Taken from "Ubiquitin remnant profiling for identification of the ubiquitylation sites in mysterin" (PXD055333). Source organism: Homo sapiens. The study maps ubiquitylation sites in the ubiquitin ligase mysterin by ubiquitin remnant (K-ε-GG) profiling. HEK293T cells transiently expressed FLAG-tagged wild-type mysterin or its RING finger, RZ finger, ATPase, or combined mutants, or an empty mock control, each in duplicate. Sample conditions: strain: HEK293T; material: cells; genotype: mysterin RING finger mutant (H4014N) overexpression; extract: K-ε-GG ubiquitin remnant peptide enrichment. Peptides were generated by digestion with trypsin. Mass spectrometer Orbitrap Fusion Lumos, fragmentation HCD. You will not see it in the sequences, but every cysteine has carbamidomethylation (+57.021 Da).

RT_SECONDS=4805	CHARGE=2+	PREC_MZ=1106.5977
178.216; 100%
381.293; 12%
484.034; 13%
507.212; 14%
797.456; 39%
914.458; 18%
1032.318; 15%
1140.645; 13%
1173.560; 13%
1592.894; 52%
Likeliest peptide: FTEEIPLK(+114.04)ILAHNNFVGR 0.60; none of these 0.40
Observed mass: 2211.181 Da
Ion assignments: 507.212 (b4) | 914.458 (y8) | 1140.645 (y10) | 1592.894 (y13)